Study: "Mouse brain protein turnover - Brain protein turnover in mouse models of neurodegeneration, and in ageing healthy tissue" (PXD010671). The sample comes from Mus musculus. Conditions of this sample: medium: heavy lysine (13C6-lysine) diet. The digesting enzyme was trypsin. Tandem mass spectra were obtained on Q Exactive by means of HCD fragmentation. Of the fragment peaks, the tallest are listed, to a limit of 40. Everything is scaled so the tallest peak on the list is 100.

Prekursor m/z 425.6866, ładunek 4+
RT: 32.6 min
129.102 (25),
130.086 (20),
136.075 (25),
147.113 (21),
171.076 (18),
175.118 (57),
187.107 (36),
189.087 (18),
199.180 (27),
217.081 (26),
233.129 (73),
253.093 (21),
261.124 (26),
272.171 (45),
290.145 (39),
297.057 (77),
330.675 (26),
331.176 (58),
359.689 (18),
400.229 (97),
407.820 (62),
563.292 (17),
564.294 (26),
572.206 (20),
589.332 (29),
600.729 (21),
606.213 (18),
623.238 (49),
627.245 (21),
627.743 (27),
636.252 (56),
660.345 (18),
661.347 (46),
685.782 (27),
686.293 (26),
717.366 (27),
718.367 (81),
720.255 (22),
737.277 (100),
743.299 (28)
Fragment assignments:
147.113: y1 +K
600.729: y9++
636.252: y10++ +A
685.782: y11++ +V
743.299: y12++ +D
129.102: y1-H2O
130.086: y1-NH3
627.245: y10-H2O++
627.743: y10-NH3++
Peptide candidates:
#1 LTDVAEEC[+57.0215]QNNQLK + a calcium ion in place of two protons (+37.947 Da) (site open) - 0.40
#2 something unlisted - 0.60